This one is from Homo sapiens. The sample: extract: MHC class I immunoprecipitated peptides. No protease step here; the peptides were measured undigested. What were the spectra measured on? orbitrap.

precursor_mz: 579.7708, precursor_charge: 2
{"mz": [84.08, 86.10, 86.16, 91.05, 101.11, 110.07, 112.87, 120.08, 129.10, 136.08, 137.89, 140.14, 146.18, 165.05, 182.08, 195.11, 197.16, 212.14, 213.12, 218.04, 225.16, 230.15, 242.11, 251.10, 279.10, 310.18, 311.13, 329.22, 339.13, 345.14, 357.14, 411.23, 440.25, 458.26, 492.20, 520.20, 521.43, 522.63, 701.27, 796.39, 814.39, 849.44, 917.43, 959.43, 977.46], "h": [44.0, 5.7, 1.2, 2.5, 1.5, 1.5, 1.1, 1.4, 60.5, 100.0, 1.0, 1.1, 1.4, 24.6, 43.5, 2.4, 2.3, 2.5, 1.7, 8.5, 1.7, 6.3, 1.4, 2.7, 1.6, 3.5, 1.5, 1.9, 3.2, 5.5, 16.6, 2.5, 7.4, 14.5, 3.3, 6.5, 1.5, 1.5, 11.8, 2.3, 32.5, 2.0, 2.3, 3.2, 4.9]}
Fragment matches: {"136.08": "immonium Y", "84.08": "immonium K-NH3", "182.08": "y1", "814.39": "b8", "357.14": "internal-PGSD", "458.26": "b4", "701.27": "y6", "440.25": "b4-H2O", "520.20": "internal-PGSDY", "86.10": "immonium L/I", "345.14": "y2", "977.46": "b9", "959.43": "b9-H2O", "251.10": "internal-DY-CO", "796.39": "b8-H2O", "329.22": "b3", "279.10": "internal-DY", "101.11": "a1", "242.11": "internal-PGS"}
Proposed peptide: KSIEPGSDYY
Probability: 0.90
Theoretical neutral mass: 1157.5241 Da
Precursor mass error: +2.6 ppm
Matched intensity: 68%
Cleavages seen: 4 of 9
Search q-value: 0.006
Protein match: Microtubule-associated protein 2 (MAP2, P11137)
Protein's organism: Homo sapiens